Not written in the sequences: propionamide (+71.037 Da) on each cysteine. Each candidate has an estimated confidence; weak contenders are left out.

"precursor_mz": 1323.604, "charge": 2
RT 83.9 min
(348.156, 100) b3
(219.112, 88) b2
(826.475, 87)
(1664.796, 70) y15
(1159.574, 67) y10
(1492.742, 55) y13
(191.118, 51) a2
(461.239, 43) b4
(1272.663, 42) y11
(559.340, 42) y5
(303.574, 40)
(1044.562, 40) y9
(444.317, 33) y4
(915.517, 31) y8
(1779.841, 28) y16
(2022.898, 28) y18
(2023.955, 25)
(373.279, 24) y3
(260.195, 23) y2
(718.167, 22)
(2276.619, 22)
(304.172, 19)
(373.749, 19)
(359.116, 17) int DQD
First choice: AFELYDQDGN(+0.98)GYIDENELDALLK
Estimated confidence: 98%
Modified residues: deamidation on N10
Intensity explained: 77%
Backbone bonds with an ion: 15 of 22
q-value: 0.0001
Protein match: Calbindin (CALB1, P04467)
Protein positions: 194-216
Order not fixed by the main ion series: A1-F2, D6-Q7, G9-N10, G11-Y12, N16-L18, L22-K23

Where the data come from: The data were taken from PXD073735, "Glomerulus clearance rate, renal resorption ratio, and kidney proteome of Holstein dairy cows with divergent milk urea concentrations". Biological source: Bos taurus. The sample: strain: German Holstein; material: kidney cortex and medulla; medium: total mixed ration, 15% crude protein. Cleaved with trypsin. Instrument used: Q Exactive HF.